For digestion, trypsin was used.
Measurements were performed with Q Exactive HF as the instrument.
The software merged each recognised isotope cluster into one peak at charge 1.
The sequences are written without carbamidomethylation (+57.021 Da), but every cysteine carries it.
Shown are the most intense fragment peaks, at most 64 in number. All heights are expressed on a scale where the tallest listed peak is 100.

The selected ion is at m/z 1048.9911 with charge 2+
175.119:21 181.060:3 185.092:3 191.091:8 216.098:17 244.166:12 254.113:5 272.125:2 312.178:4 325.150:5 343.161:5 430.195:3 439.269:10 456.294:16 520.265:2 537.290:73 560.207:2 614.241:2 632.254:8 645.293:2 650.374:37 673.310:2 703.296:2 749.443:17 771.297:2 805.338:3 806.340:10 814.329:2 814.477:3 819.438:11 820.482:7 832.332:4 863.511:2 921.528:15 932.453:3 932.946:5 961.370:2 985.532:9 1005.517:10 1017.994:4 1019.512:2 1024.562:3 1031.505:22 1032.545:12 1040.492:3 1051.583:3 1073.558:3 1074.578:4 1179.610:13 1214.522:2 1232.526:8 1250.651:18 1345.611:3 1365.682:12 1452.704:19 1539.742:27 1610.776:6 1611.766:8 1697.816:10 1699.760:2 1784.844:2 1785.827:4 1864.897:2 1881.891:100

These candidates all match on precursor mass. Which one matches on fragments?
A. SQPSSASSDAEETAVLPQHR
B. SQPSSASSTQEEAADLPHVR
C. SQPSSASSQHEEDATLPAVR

A, sequence SQPSSASSDAEETAVLPQHR.

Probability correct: 99%
Peak assignments: 1881.891 y(18); 537.290 y(4); 650.374 y(5); 1539.742 y(14); 175.119 y(1); 1452.704 y(13); 1250.651 y(11); 216.098 b(2); 749.443 y(6); 921.528 y(8); 1179.610 y(10); 1365.682 y(12); 1697.816 y(16); 1611.766 y(15) iso1; 820.482 y(7); 1610.776 y(15); 254.113 internal PSS-H2O; 343.161 internal PSSA; 932.946 y(18)-NH3²⁺; 1785.827 b(18); 312.178 y(2); 430.195 internal PSSAS; 932.453 y(18)-H2O²⁺; 185.092 internal PS; 1040.492 prec-NH3²⁺; 520.265 y(4)-NH3; 272.125 internal PSS; 645.293 b(7); 1784.844 y(17)